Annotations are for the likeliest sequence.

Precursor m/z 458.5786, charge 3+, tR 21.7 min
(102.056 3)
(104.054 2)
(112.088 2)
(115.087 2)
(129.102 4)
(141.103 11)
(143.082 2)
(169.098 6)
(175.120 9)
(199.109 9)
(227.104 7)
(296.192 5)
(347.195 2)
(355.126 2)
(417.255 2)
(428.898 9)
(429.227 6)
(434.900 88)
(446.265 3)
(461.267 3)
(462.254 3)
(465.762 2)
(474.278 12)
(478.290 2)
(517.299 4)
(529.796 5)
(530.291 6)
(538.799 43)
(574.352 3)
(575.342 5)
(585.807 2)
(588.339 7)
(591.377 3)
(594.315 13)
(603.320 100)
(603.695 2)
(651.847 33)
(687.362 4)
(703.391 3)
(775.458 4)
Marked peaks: y1+ +R = 175.120 | y3+ +FR = 478.290 | y4+ +L = 591.377 | y4++ = 296.192 | y6++ +LE = 417.255 | y7++ +N = 474.278 | y8++ +E = 538.799 | y9++ +E = 603.320 | y10++ +P = 651.847 | y10+++ = 434.900 | b2+ +AP = 169.098 | y3-NH3+ = 461.267 | y4-NH3+ = 574.352 | y5-NH3+ = 703.391 | y7-NH3++ = 465.762 | y8-H2O++ = 529.796 | y8-NH3++ = 530.291 | y9-H2O++ = 594.315 | a2+ = 141.103 | precursor++ = 687.362 | int PE-CO = 199.109 | int PE = 227.104 | immonium E = 102.056 | immonium R-NH3 = 112.088
Top hit: APEENLELFRR (confident)
Modified residues: none
Molecular formula: C60H96N18O19
Calculated monoisotopic mass: 1372.7099 Da
Error: +2.9 ppm
Explained intensity: 87%
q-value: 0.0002
Taxon: Acididesulfobacillus acetoxydans
Further peaks fit a co-eluting peptide: MNKAELVAAVAEK, 3+, precursor 458.59. Ions: y3+ = 347.195 | y4+ = 446.265 | y5+ = 517.299 | y6+ = 588.339

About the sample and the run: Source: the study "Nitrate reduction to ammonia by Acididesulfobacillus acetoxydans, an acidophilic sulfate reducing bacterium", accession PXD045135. Sample source (organism): Acididesulfobacillus acetoxydans. Sample details: strain: DSM 29876; material: cells; medium: anoxic basal medium with glycerol and yeast extract; time: mid-exponential phase; treatment: nitrate as electron acceptor (20 mM nitrate). Proteins were proteolysed with trypsin. Data were collected with HCD fragmentation on Orbitrap Exploris 480.